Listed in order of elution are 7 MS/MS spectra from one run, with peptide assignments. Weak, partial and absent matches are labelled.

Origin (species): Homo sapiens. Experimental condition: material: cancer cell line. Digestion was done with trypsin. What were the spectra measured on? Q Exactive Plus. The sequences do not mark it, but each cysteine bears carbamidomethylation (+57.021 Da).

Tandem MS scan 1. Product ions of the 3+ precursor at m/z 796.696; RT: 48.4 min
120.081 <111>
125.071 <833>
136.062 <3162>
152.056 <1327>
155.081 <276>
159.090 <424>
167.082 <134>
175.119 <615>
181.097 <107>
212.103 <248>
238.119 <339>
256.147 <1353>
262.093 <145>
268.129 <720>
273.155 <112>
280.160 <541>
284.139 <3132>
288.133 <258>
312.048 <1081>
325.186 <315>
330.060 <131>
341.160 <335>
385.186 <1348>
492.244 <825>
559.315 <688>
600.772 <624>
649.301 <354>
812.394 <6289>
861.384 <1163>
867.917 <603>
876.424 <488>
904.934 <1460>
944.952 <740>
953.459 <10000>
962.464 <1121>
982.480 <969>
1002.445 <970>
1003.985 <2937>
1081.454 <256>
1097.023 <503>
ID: PWTPGQPGGLVGCPGSGGS(ph)PMRR
Match probability: 0.75
Alternatives: PWTPGQPGGLVGCPGS(ph)GGSPMRR (0.10)
Same sequence; the site is what is uncertain.
Matched peaks, taking the likeliest candidate:
120.081 <111> [?]
125.071 <833> [?]
136.062 <3162> [?]
152.056 <1327> [?]
155.081 <276> [internal PG]
159.090 <424> [imm W]
167.082 <134> [?]
175.119 <615> [y1]
181.097 <107> [?]
212.103 <248> [internal PGG]
238.119 <339> [?]
256.147 <1353> [a2]
262.093 <145> [?]
268.129 <720> [?]
273.155 <112> [?]
280.160 <541> [y4^2]
284.139 <3132> [b2]
288.133 <258> [internal WT]
312.048 <1081> [?]
325.186 <315> [internal PGGL]
330.060 <131> [?]
341.160 <335> [?]
385.186 <1348> [b3]
492.244 <825> [y10-H3PO4^2]
559.315 <688> [y4]
600.772 <624> [y12-H3PO4^2]
649.301 <354> [?]
812.394 <6289> [y17-H3PO4^2]
861.384 <1163> [y17^2]
867.917 <603> [?]
876.424 <488> [y18-H3PO4^2]
904.934 <1460> [y19-H3PO4^2]
944.952 <740> [?]
953.459 <10000> [y20-H3PO4^2]
962.464 <1121> [?]
982.480 <969> [?]
1002.445 <970> [y20^2]
1003.985 <2937> [y21-H3PO4^2]
1081.454 <256> [y10]
1097.023 <503> [y22-H3PO4^2]

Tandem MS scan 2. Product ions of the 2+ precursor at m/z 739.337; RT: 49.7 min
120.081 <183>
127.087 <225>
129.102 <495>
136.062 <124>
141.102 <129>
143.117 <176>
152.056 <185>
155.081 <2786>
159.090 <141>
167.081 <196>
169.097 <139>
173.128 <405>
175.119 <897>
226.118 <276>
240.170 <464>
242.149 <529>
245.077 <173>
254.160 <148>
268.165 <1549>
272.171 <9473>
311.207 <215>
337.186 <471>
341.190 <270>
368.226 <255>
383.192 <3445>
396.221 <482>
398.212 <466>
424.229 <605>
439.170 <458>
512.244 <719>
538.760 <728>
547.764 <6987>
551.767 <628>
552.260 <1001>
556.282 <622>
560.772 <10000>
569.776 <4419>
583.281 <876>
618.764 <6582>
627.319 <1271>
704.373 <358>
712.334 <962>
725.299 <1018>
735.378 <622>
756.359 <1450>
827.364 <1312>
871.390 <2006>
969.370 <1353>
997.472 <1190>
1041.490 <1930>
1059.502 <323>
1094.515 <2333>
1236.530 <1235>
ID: AGIPGLDEANTS(ph)PR
Match probability: 0.99
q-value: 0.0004
Matched peaks:
120.081 <183> [?]
127.087 <225> [internal PG-CO]
129.102 <495> [?]
136.062 <124> [?]
141.102 <129> [?]
143.117 <176> [?]
152.056 <185> [?]
155.081 <2786> [internal PG]
159.090 <141> [?]
167.081 <196> [?]
169.097 <139> [?]
173.128 <405> [?]
175.119 <897> [y1]
226.118 <276> [?]
240.170 <464> [?]
242.149 <529> [b3]
245.077 <173> [internal DE]
254.160 <148> [y2-H2O]
268.165 <1549> [internal GIP]
272.171 <9473> [y2]
311.207 <215> [?]
337.186 <471> [?]
341.190 <270> [y3-H3PO4]
368.226 <255> [a5]
383.192 <3445> [internal PGLD]
396.221 <482> [b5]
398.212 <466> [?]
424.229 <605> [?]
439.170 <458> [y3]
512.244 <719> [?]
538.760 <728> [?]
547.764 <6987> [?]
551.767 <628> [?]
552.260 <1001> [?]
556.282 <622> [y5-H3PO4]
560.772 <10000> [?]
569.776 <4419> [y11-H3PO4^2]
583.281 <876> [?]
618.764 <6582> [y11^2]
627.319 <1271> [y6-H3PO4]
704.373 <358> [?]
712.334 <962> [?]
725.299 <1018> [y6]
735.378 <622> [b8-H2O]
756.359 <1450> [y7-H3PO4]
827.364 <1312> [?]
871.390 <2006> [y8-H3PO4]
969.370 <1353> [y8]
997.472 <1190> [?]
1041.490 <1930> [y10-H3PO4]
1059.502 <323> [?]
1094.515 <2333> [?]
1236.530 <1235> [y11]

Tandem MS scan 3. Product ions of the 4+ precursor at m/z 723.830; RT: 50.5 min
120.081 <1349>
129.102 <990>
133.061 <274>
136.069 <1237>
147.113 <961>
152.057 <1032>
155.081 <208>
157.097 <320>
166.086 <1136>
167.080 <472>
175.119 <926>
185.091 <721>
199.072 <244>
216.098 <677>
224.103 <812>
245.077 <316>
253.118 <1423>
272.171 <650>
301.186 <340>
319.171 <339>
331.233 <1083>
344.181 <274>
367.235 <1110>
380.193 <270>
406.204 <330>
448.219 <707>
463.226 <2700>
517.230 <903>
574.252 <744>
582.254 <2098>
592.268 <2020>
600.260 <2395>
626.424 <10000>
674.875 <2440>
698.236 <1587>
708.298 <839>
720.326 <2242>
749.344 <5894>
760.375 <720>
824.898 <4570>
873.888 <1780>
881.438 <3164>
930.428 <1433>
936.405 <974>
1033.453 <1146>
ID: SMISAHS(ph)PRPLSCLELPSEGAEGSGSR
Match probability: 0.45
Alternatives: SMISAHSPRPLS(ph)CLELPSEGAEGSGSR (0.20); S(ph)MISAHSPRPLSCLELPSEGAEGSGSR (0.15); SMIS(ph)AHSPRPLSCLELPSEGAEGSGSR (0.10)
Same sequence; the site is what is uncertain.
Matched peaks, taking the likeliest candidate:
120.081 <1349> [?]
129.102 <990> [?]
133.061 <274> [?]
136.069 <1237> [?]
147.113 <961> [?]
152.057 <1032> [?]
155.081 <208> [?]
157.097 <320> [?]
166.086 <1136> [?]
167.080 <472> [?]
175.119 <926> [y1]
185.091 <721> [?]
199.072 <244> [?]
216.098 <677> [?]
224.103 <812> [?]
245.077 <316> [?]
253.118 <1423> [?]
272.171 <650> [?]
301.186 <340> [?]
319.171 <339> [y3]
331.233 <1083> [?]
344.181 <274> [?]
367.235 <1110> [?]
380.193 <270> [?]
406.204 <330> [y4]
448.219 <707> [?]
463.226 <2700> [y5]
517.230 <903> [y11^2]
574.252 <744> [y6-H2O]
582.254 <2098> [?]
592.268 <2020> [y6]
600.260 <2395> [?]
626.424 <10000> [?]
674.875 <2440> [?]
698.236 <1587> [?]
708.298 <839> [?]
720.326 <2242> [y8]
749.344 <5894> [?]
760.375 <720> [b14-H3PO4^2]
824.898 <4570> [b15-H3PO4^2]
873.888 <1780> [b15^2]
881.438 <3164> [b16-H3PO4^2]
930.428 <1433> [b16^2]
936.405 <974> [y10]
1033.453 <1146> [y11]

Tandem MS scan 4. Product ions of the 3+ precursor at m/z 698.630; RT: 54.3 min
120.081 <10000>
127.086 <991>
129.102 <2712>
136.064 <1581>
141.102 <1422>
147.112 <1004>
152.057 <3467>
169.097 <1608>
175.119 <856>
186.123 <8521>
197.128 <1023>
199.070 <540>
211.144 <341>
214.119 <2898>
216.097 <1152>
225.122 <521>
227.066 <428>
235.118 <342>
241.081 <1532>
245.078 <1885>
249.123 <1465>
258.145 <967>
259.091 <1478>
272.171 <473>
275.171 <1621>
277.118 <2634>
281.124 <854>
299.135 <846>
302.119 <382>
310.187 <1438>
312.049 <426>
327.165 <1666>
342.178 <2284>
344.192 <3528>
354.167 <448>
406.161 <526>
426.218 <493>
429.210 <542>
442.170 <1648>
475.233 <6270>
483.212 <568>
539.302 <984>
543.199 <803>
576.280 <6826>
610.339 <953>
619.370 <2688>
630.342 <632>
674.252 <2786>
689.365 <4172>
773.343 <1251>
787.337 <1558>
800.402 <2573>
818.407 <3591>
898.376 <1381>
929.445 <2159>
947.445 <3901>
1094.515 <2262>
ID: NVQSTQDEFEELTMS(ph)QK
Match probability: 0.99
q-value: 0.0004
Matched peaks:
120.081 <10000> [imm F]
127.086 <991> [?]
129.102 <2712> [y1-H2O]
136.064 <1581> [?]
141.102 <1422> [?]
147.112 <1004> [y1]
152.057 <3467> [?]
169.097 <1608> [?]
175.119 <856> [?]
186.123 <8521> [a2]
197.128 <1023> [?]
199.070 <540> [?]
211.144 <341> [?]
214.119 <2898> [b2]
216.097 <1152> [internal QS]
225.122 <521> [?]
227.066 <428> [internal DE-H2O]
235.118 <342> [?]
241.081 <1532> [internal EE-H2O]
245.078 <1885> [internal DE]
249.123 <1465> [internal EF-CO]
258.145 <967> [y2-NH3]
259.091 <1478> [internal EE]
272.171 <473> [?]
275.171 <1621> [y2]
277.118 <2634> [internal EF]
281.124 <854> [?]
299.135 <846> [?]
302.119 <382> [?]
310.187 <1438> [?]
312.049 <426> [?]
327.165 <1666> [?]
342.178 <2284> [b3]
344.192 <3528> [y3-H3PO4]
354.167 <448> [?]
406.161 <526> [internal EFE]
426.218 <493> [?]
429.210 <542> [b4]
442.170 <1648> [y3]
475.233 <6270> [y4-H3PO4]
483.212 <568> [?]
539.302 <984> [?]
543.199 <803> [?]
576.280 <6826> [y5-H3PO4]
610.339 <953> [?]
619.370 <2688> [?]
630.342 <632> [?]
674.252 <2786> [y5]
689.365 <4172> [y6-H3PO4]
773.343 <1251> [b7]
787.337 <1558> [y6]
800.402 <2573> [?]
818.407 <3591> [y7-H3PO4]
898.376 <1381> [y7-H2O]
929.445 <2159> [?]
947.445 <3901> [y8-H3PO4]
1094.515 <2262> [y9-H3PO4]

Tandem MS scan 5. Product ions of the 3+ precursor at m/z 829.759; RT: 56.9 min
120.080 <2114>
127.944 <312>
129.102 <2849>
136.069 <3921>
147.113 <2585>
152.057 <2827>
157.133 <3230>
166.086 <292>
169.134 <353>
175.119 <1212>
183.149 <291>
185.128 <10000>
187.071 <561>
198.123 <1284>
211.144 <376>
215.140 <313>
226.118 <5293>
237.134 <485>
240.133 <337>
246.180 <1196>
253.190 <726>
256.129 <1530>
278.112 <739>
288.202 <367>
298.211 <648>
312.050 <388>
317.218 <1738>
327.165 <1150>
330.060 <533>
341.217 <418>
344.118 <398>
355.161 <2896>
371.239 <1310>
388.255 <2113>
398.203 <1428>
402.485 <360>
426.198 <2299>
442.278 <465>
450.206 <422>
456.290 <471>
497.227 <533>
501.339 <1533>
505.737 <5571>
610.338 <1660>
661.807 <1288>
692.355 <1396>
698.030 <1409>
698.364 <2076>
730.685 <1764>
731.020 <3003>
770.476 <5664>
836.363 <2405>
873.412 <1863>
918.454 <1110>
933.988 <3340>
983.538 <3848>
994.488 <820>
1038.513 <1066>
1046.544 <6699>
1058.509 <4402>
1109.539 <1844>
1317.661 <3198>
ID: IAIPQEAYNAVHVSGS(ph)PTALAAVK
Match probability: 0.95
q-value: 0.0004
Matched peaks:
120.080 <2114> [?]
127.944 <312> [?]
129.102 <2849> [y1-H2O]
136.069 <3921> [?]
147.113 <2585> [y1]
152.057 <2827> [?]
157.133 <3230> [a2]
166.086 <292> [?]
169.134 <353> [?]
175.119 <1212> [?]
183.149 <291> [internal IP-CO]
185.128 <10000> [b2]
187.071 <561> [?]
198.123 <1284> [internal PQ-CO]
211.144 <376> [internal IP]
215.140 <313> [?]
226.118 <5293> [internal PQ]
237.134 <485> [internal VH]
240.133 <337> [?]
246.180 <1196> [y2]
253.190 <726> [?]
256.129 <1530> [?]
278.112 <739> [internal YN]
288.202 <367> [?]
298.211 <648> [b3]
312.050 <388> [?]
317.218 <1738> [y3]
327.165 <1150> [?]
330.060 <533> [?]
341.217 <418> [?]
344.118 <398> [?]
355.161 <2896> [internal PQE]
371.239 <1310> [?]
388.255 <2113> [y4]
398.203 <1428> [?]
402.485 <360> [?]
426.198 <2299> [internal PQEA]
442.278 <465> [?]
450.206 <422> [?]
456.290 <471> [?]
497.227 <533> [?]
501.339 <1533> [y5]
505.737 <5571> [?]
610.338 <1660> [y13-H3PO4^2]
661.807 <1288> [?]
692.355 <1396> [?]
698.030 <1409> [?]
698.364 <2076> [?]
730.685 <1764> [?]
731.020 <3003> [?]
770.476 <5664> [y8]
836.363 <2405> [?]
873.412 <1863> [?]
918.454 <1110> [y18^2]
933.988 <3340> [y19-H3PO4^2]
983.538 <3848> [?]
994.488 <820> [y10]
1038.513 <1066> [?]
1046.544 <6699> [y21-H3PO4^2]
1058.509 <4402> [?]
1109.539 <1844> [?]
1317.661 <3198> [y13]

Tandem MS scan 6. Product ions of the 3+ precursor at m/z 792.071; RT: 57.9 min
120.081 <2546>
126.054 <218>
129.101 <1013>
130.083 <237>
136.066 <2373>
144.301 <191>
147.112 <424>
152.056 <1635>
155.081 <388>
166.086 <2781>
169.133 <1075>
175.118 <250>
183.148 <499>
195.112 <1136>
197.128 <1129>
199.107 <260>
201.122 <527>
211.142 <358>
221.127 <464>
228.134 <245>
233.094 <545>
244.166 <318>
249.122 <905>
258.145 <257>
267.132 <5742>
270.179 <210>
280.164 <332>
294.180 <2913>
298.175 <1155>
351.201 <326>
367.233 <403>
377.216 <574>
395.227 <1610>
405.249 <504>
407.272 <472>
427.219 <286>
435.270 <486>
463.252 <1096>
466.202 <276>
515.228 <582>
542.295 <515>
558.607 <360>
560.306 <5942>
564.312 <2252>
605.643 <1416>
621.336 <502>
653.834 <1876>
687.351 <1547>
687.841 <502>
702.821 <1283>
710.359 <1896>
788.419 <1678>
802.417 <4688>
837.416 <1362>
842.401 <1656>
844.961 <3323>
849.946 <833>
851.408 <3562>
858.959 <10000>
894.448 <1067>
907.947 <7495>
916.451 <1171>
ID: ALLHEGPES(ph)PHRPSLIPPVTF
Match probability: 0.99
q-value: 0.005
Matched peaks:
120.081 <2546> [imm F]
126.054 <218> [?]
129.101 <1013> [?]
130.083 <237> [?]
136.066 <2373> [?]
144.301 <191> [?]
147.112 <424> [?]
152.056 <1635> [?]
155.081 <388> [internal GP]
166.086 <2781> [y1]
169.133 <1075> [internal PV-CO]
175.118 <250> [?]
183.148 <499> [internal IP-CO]
195.112 <1136> [internal PP]
197.128 <1129> [internal PV]
199.107 <260> [?]
201.122 <527> [internal SL]
211.142 <358> [internal IP]
221.127 <464> [?]
228.134 <245> [?]
233.094 <545> [?]
244.166 <318> [?]
249.122 <905> [y2-H2O]
258.145 <257> [?]
267.132 <5742> [y2]
270.179 <210> [?]
280.164 <332> [internal PSL-H2O]
294.180 <2913> [internal PPV]
298.175 <1155> [internal PSL]
351.201 <326> [?]
367.233 <403> [?]
377.216 <574> [?]
395.227 <1610> [internal PPVT]
405.249 <504> [?]
407.272 <472> [a4]
427.219 <286> [?]
435.270 <486> [b4]
463.252 <1096> [y4]
466.202 <276> [?]
515.228 <582> [?]
542.295 <515> [y5-H2O]
558.607 <360> [?]
560.306 <5942> [y5]
564.312 <2252> [b5]
605.643 <1416> [?]
621.336 <502> [b6]
653.834 <1876> [b12-H3PO4^2]
687.351 <1547> [?]
687.841 <502> [?]
702.821 <1283> [b12^2]
710.359 <1896> [?]
788.419 <1678> [?]
802.417 <4688> [b15-H3PO4^2]
837.416 <1362> [?]
842.401 <1656> [b15-H2O^2]
844.961 <3323> [?]
849.946 <833> [?]
851.408 <3562> [b15^2]
858.959 <10000> [b16-H3PO4^2]
894.448 <1067> [?]
907.947 <7495> [b16^2]
916.451 <1171> [b9-H3PO4]

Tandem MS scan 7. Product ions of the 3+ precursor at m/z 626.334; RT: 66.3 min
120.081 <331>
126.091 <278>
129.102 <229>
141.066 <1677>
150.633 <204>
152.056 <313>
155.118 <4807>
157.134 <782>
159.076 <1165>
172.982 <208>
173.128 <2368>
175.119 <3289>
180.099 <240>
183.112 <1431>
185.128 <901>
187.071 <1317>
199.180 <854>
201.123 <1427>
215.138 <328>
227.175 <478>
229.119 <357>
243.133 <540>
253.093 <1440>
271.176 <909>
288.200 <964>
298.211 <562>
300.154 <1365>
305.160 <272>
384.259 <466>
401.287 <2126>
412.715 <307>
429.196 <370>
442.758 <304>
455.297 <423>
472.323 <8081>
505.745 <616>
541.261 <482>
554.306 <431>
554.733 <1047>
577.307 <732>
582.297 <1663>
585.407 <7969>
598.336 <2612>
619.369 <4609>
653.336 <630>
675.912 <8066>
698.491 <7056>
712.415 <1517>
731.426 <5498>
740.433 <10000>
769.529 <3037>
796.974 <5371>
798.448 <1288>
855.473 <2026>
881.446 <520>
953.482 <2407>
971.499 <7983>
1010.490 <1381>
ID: ADIELS(ph)RNEALIALLR
Match probability: 0.99
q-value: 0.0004
Matched peaks:
120.081 <331> [?]
126.091 <278> [?]
129.102 <229> [?]
141.066 <1677> [?]
150.633 <204> [?]
152.056 <313> [?]
155.118 <4807> [?]
157.134 <782> [internal AL-CO]
159.076 <1165> [a2]
172.982 <208> [?]
173.128 <2368> [?]
175.119 <3289> [y1]
180.099 <240> [?]
183.112 <1431> [?]
185.128 <901> [internal AL]
187.071 <1317> [b2]
199.180 <854> [internal LI-CO]
201.123 <1427> [internal DI-CO]
215.138 <328> [internal IE-CO]
227.175 <478> [internal LI]
229.119 <357> [internal DI]
243.133 <540> [internal IE]
253.093 <1440> [?]
271.176 <909> [y2-NH3]
288.200 <964> [y2]
298.211 <562> [internal ALI]
300.154 <1365> [b3]
305.160 <272> [?]
384.259 <466> [y3-NH3]
401.287 <2126> [y3]
412.715 <307> [?]
429.196 <370> [b4]
442.758 <304> [?]
455.297 <423> [y4-NH3]
472.323 <8081> [y4]
505.745 <616> [b9-H3PO4^2]
541.261 <482> [b10-H3PO4^2]
554.306 <431> [?]
554.733 <1047> [b9^2]
577.307 <732> [?]
582.297 <1663> [?]
585.407 <7969> [y5]
598.336 <2612> [?]
619.369 <4609> [y11-H3PO4^2]
653.336 <630> [?]
675.912 <8066> [y12-H3PO4^2]
698.491 <7056> [y6]
712.415 <1517> [?]
731.426 <5498> [?]
740.433 <10000> [y13-H3PO4^2]
769.529 <3037> [y7]
796.974 <5371> [y14-H3PO4^2]
798.448 <1288> [?]
855.473 <2026> [?]
881.446 <520> [b8-H3PO4]
953.482 <2407> [?]
971.499 <7983> [?]
1010.490 <1381> [b9-H3PO4]